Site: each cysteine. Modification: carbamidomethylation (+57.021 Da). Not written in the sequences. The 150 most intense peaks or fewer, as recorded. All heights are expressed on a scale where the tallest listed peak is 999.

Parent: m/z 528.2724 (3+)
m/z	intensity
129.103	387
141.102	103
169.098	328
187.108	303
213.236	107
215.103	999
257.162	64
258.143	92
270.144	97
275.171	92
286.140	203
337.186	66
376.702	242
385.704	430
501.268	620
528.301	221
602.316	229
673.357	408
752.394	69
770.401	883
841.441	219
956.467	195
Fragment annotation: b3 +VTG (258.143), b8 (673.357), b9 +P (770.401), b9-H2O (752.394)
Hits:
1) VTGGTVASPGDYRFR 0.60
2) another sequence or form 0.40
Neutral mass: 1581.795 Da
Probable second peptide in the scan: VDAPATPEQK, charge 2, m/z 528.27; its peaks: b2 (215.103), y2 (275.171), b3 (286.140), y4 (501.268), y5 (602.316), y8 (841.441), y9 (956.467)

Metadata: The sample material stems from Microbacterium sp. The sample: strain: Viu2A. Digest: trypsin. The measurements were made on Q Exactive HF.